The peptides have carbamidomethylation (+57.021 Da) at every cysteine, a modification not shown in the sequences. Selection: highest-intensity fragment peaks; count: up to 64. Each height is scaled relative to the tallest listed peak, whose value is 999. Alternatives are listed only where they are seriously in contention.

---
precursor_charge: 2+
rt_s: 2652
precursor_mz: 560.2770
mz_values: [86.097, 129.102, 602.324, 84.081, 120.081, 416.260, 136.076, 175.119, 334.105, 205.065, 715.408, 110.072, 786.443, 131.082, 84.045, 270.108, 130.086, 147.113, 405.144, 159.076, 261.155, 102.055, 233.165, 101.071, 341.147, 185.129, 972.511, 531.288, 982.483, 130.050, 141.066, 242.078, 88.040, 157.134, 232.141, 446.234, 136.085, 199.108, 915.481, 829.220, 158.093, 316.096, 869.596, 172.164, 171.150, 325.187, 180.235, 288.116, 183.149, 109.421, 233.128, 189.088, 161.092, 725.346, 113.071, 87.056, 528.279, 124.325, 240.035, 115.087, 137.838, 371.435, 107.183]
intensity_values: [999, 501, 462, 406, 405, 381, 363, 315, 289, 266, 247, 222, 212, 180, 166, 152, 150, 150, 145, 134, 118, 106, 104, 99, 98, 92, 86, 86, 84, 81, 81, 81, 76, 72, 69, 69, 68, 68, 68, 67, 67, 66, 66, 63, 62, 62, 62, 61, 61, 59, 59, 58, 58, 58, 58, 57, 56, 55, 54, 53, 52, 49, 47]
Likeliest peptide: M(+15.99)GEAIADALGR - 99%
Calculated mass: 1118.5390 Da; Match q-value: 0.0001; Residues whose order the peaks leave open: A8-L9
Assigned peaks: 84.045: E-H2O immonium, 86.097: L/I immonium, 88.040: D immonium, 102.055: E immonium, 141.066: b2-CH4SO, 157.134: int(AI-CO), 158.093: y1-NH3, 175.119: y1, 185.129: int(AI), 205.065: b2, 232.141: y2, 270.108: b3-CH4SO, 316.096: b3-H2O, 334.105: b3, 341.147: b4-CH4SO, 405.144: b4, 416.260: y4, 528.279: precursor-CH4SO++, 531.288: y5, 602.324: y6, 715.408: y7, 786.443: y8, 915.481: y9, 972.511: y10

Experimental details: The digesting enzyme was trypsin. Fragment spectra were generated by HCD and measured on Q Exactive.